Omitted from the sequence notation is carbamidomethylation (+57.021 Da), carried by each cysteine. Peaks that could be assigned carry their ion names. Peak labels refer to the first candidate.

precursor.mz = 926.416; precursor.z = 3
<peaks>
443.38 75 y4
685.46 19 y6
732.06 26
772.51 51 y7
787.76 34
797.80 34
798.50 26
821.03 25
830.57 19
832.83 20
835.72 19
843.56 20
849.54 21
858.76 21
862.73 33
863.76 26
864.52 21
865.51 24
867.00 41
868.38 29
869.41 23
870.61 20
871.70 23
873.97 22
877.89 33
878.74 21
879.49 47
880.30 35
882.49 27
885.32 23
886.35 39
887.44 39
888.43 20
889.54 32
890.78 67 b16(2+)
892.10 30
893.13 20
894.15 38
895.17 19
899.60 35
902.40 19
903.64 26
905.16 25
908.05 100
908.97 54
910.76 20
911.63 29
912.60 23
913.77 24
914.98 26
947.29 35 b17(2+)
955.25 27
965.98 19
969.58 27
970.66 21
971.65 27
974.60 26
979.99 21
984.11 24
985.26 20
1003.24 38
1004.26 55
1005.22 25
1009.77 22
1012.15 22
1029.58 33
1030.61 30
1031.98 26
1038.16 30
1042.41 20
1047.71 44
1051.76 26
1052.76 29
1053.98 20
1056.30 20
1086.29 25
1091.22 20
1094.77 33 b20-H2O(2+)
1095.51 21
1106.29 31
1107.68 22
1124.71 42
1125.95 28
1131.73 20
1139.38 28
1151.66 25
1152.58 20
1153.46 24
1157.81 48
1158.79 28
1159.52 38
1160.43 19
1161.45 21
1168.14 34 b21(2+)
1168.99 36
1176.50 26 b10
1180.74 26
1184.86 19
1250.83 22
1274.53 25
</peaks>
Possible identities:
#1 NPSTEEMEEESTDENGLLSLEPAQK: good
Chemical formula: C113H181N29O50S | Source protein: Cell surface glycoprotein MUC18 (Mcam, Q9EPF2) | Location: 290-314 | Protein's organism: Rattus norvegicus | Observed mass: 2776.226 Da

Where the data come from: Taxonomy: Rattus norvegicus. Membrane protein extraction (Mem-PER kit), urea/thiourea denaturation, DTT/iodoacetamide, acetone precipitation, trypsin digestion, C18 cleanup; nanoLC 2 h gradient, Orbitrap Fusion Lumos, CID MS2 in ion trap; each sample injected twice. Conditions of this sample: material: neonatal rat cardiomyocytes, membrane protein fraction. Protein cleavage by trypsin. The data come from Orbitrap Fusion Lumos. Low-resolution MS/MS; allow 0.5 m/z on fragment masses.